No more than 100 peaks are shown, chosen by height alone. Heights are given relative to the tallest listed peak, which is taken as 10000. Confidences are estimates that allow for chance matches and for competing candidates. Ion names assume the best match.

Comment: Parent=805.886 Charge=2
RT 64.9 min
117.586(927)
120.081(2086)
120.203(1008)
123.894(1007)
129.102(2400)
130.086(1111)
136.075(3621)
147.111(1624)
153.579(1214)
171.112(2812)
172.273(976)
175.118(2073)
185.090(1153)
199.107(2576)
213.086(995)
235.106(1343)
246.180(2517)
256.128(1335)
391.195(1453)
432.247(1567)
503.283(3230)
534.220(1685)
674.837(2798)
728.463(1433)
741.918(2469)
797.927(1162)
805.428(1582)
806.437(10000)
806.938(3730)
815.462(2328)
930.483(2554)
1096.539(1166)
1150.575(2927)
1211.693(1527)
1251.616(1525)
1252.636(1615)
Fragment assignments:
147.111,y1 +K
246.180,y2 +V
432.247,y4 +GE
503.283,y5 +A
815.462,y8 +AQI
930.483,y9 +D
1150.575,y11 +GY
1251.616,y12 +T
674.837,y13^2+ +P
129.102,y1-H2O
130.086,y1-NH3
235.106,a2
171.112,internal-PT-CO
185.090,internal-DP-CO
199.107,internal-PT
213.086,internal-DP
256.128,internal-PTG
534.220,internal-PTGYD
120.081,immonium F
136.075,immonium Y
Rank 1: FDPTGYDAQIAGEVK
ID confidence: 0.99
Alternatives: n/a
Mods: none | Chemical formula: C72H107N17O25 | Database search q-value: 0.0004 | Stretches of unproven order: F1-D2, G5-Y6, A8-I10, G12-E13

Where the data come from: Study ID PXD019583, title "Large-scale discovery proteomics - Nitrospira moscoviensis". The sample under study is from Nitrospira moscoviensis. Conditions of this sample: run type: fraction series; strain: M-1; genome: NZ_CP011801.1; material: cells; medium: NOB mineral salts medium with nitrite; setting: membrane bioreactor, steady state; extract: soluble protein fraction, high pH reversed-phase fractionated; fraction: high pH fraction 3. Enzyme used for proteolysis: trypsin. Instrument used: Q Exactive.